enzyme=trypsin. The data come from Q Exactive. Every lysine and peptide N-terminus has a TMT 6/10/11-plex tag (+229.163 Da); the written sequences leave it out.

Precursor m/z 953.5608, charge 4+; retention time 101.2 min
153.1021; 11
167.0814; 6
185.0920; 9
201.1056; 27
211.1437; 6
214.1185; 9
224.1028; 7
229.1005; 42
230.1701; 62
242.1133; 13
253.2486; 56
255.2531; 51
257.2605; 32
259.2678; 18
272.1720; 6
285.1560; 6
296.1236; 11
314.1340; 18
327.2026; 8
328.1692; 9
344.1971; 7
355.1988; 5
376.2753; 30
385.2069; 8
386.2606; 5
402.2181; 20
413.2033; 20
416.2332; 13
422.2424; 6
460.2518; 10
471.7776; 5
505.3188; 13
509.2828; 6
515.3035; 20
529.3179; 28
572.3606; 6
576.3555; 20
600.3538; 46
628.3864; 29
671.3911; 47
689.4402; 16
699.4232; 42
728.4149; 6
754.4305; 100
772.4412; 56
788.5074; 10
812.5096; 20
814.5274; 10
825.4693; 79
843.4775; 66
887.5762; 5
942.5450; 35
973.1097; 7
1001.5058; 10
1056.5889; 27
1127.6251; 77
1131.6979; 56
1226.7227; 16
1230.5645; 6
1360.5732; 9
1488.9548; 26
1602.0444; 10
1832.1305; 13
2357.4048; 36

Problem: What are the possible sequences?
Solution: GELAATAVNAPMVPSEVLTELKPFVVLAEK [0.90]

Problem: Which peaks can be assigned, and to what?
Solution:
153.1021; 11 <unknown>
167.0814; 6 <int(PS-H2O)>
185.0920; 9 <int(PS)>
201.1056; 27 <int(PM-CO)>
211.1437; 6 <unknown>
214.1185; 9 <int(VN)>
224.1028; 7 <unknown>
229.1005; 42 <int(PM)>
230.1701; 62 <cleaved tag>
242.1133; 13 <unknown>
253.2486; 56 <unknown>
255.2531; 51 <unknown>
257.2605; 32 <unknown>
259.2678; 18 <unknown>
272.1720; 6 <unknown>
285.1560; 6 <int(AVN)>
296.1236; 11 <int(PSE-H2O)>
314.1340; 18 <int(PSE)>
327.2026; 8 <unknown>
328.1692; 9 <int(PMV)>
344.1971; 7 <int(PFV)>
355.1988; 5 <unknown>
376.2753; 30 <y1>
385.2069; 8 <int(ELAA)>
386.2606; 5 <unknown>
402.2181; 20 <unknown>
413.2033; 20 <int(VPSE)>
416.2332; 13 <b2>
422.2424; 6 <unknown>
460.2518; 10 <unknown>
471.7776; 5 <unknown>
505.3188; 13 <y2>
509.2828; 6 <unknown>
515.3035; 20 <unknown>
529.3179; 28 <b3>
572.3606; 6 <a4>
576.3555; 20 <y3>
600.3538; 46 <b4>
628.3864; 29 <unknown>
671.3911; 47 <b5>
689.4402; 16 <y4>
699.4232; 42 <unknown>
728.4149; 6 <unknown>
754.4305; 100 <b6-H2O>
772.4412; 56 <b6>
788.5074; 10 <y5>
812.5096; 20 <unknown>
814.5274; 10 <unknown>
825.4693; 79 <b7-H2O>
843.4775; 66 <b7>
887.5762; 5 <y6>
942.5450; 35 <b8>
973.1097; 7 <y13 2+>
1001.5058; 10 <unknown>
1056.5889; 27 <b9>
1127.6251; 77 <b10>
1131.6979; 56 <y8>
1226.7227; 16 <unknown>
1230.5645; 6 <unknown>
1360.5732; 9 <unknown>
1488.9548; 26 <y9>
1602.0444; 10 <y10>
1832.1305; 13 <y12>
2357.4048; 36 <y17>

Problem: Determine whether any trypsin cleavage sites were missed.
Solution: No missed cleavages.

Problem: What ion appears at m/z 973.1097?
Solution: The peak at m/z 973.1097 comes from y13 2+, that is, the last 13 residues (LTELKPFVVLAEK), charge 2+.

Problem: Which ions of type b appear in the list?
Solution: b2, b3, b4, b5, b6, b7, b8, b9 and b10.